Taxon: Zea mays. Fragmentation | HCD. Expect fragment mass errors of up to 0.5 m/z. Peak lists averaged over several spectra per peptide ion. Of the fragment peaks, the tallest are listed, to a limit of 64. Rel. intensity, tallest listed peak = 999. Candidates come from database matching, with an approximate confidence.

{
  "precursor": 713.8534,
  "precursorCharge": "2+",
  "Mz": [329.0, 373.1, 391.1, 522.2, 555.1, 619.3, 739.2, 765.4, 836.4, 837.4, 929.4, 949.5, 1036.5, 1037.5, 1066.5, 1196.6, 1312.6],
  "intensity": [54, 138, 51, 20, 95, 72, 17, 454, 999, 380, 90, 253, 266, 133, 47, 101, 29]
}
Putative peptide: ETC[Carbamidomethyl]SIAFSLSGVR [0.90]
Mods: carbamidomethylation on C3
Calculated monoisotopic mass: 1425.6922 Da
Intensity explained: 87%
Backbone bonds with an ion: 5 of 12
Peak annotations: [(765.4, "y(7)"), (836.4, "y(8)"), (949.5, "y(9)"), (1036.5, "y(10)"), (1196.6, "y(11)"), (391.1, "b(3)"), (373.1, "b(3)-H2O"), (837.4, "y(8)+i"), (1037.5, "y(10)+i")]